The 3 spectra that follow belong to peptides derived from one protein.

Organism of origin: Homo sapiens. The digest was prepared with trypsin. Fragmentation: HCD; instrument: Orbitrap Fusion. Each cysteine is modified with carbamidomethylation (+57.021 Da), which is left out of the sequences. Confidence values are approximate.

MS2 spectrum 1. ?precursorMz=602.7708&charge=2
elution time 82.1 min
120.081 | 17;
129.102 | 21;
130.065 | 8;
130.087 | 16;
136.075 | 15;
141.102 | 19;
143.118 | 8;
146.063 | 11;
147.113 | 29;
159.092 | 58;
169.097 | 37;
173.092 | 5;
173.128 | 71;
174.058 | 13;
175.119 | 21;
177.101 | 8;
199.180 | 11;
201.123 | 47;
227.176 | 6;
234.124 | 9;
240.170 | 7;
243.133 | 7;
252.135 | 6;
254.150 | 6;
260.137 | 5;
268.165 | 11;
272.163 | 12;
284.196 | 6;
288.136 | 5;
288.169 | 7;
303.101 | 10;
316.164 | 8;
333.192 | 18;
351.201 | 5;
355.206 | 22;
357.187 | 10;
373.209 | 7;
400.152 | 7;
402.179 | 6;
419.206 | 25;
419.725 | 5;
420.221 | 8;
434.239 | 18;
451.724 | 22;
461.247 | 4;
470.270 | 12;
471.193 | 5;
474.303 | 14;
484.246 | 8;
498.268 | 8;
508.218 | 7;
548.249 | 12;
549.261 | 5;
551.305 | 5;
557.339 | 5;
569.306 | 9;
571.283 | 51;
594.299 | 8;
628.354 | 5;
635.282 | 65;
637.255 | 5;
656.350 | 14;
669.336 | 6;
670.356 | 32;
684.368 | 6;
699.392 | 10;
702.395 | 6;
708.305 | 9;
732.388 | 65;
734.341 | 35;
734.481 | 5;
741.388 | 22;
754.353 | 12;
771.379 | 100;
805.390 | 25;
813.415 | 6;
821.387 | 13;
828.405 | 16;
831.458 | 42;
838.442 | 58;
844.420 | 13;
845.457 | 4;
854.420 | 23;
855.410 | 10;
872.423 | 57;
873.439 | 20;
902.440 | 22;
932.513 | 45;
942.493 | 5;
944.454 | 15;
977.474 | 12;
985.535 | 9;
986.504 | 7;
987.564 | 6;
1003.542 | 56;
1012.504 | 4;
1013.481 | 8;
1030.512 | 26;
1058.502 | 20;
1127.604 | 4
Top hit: (ac)-MEPAVSEPM(ox)R, confident
What each peak is:
175.119: y_1
419.206: y_3
548.249: y_4
635.282: y_5
805.390: y_7
902.440: y_8
451.724: y_8^2
174.058: b_1
303.101: b_2
400.152: b_3
471.193: b_4
402.179: y_3-NH3
571.283: y_5-CH4SO
670.356: y_6-CH4SO
741.388: y_7-CH4SO
838.442: y_8-CH4SO
419.725: y_8-CH4SO^2
1013.481: y_9-H2O
146.063: a_1

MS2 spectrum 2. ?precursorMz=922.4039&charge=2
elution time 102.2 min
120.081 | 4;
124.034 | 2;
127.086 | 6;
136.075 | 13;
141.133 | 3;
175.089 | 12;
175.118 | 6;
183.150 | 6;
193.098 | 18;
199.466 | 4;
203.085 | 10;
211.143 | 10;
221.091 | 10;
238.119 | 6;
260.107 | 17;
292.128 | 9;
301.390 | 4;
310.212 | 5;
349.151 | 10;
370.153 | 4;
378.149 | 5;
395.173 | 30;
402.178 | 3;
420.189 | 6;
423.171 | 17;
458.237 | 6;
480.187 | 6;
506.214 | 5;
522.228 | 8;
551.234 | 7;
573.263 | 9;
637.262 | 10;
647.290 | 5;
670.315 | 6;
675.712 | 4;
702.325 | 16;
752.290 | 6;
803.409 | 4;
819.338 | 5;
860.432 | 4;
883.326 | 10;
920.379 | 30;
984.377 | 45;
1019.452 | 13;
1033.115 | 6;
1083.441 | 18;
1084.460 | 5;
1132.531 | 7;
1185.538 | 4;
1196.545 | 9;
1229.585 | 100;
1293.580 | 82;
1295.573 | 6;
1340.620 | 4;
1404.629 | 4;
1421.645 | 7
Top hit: AMGYQPLVTMDDAM(ox)ER, confident
What each peak is:
175.118: y_1
522.228: y_4
637.262: y_5
752.290: y_6
883.326: y_7
984.377: y_8
1083.441: y_9
1196.545: y_10
1293.580: y_11
647.290: y_11^2
1421.645: y_12
203.085: b_2
260.107: b_3
423.171: b_4
551.234: b_5
860.432: b_8
458.237: y_4-CH4SO
573.263: y_5-CH4SO
920.379: y_8-CH4SO
1019.452: y_9-CH4SO
1132.531: y_10-CH4SO
1229.585: y_11-CH4SO
1404.629: y_12-NH3
702.325: y_12-H2O^2
175.089: a_2
395.173: a_4
183.150: int(PL-CO)
193.098: int(GY-CO)
211.143: int(PL)
221.091: int(GY)
292.128: int(YQ)
310.212: int(PLV)
349.151: int(GYQ)
136.075: imm. Y

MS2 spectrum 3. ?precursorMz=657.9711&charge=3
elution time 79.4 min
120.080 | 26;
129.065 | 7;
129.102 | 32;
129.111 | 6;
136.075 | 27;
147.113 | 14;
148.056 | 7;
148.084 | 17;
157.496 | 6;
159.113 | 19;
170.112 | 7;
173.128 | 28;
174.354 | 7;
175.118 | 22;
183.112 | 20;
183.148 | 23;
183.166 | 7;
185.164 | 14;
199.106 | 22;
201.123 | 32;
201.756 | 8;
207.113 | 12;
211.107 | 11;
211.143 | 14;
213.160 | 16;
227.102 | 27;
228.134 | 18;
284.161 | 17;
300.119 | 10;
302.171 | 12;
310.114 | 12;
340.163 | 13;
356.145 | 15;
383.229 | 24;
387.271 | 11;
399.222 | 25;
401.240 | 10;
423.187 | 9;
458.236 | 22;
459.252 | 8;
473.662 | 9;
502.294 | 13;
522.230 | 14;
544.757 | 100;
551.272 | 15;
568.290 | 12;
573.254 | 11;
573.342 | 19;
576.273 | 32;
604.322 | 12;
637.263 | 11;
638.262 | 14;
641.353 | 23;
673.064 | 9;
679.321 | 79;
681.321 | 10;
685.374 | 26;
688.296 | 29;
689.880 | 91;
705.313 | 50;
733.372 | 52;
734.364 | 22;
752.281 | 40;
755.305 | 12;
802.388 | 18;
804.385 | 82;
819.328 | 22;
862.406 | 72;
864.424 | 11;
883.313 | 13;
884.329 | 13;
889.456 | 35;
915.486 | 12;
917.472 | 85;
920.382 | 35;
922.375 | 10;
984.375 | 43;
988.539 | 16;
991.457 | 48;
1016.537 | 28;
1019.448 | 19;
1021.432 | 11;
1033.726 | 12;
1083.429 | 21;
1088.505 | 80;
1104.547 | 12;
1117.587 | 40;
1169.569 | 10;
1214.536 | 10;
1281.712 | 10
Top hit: KAMGYQPLVTMDDAM(ox)ER, confident
What each peak is:
175.118: y_1
522.230: y_4
637.263: y_5
752.281: y_6
883.313: y_7
984.375: y_8
1083.429: y_9
551.272: b_5
679.321: b_6
340.163: b_6^2
889.456: b_8
988.539: b_9
458.236: y_4-CH4SO
819.328: y_7-CH4SO
1019.448: y_9-CH4SO
183.112: b_2-NH3
136.075: imm. Y

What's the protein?
Sterol-4-alpha-carboxylate 3-dehydrogenase, decarboxylating (NSDHL, Q15738).

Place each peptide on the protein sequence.
MEPAVSEPMR (1-10), KAMGYQPLVTMDDAMER (345-361), AMGYQPLVTMDDAMER (346-361).

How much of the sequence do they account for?
27 out of 373 residues (7%).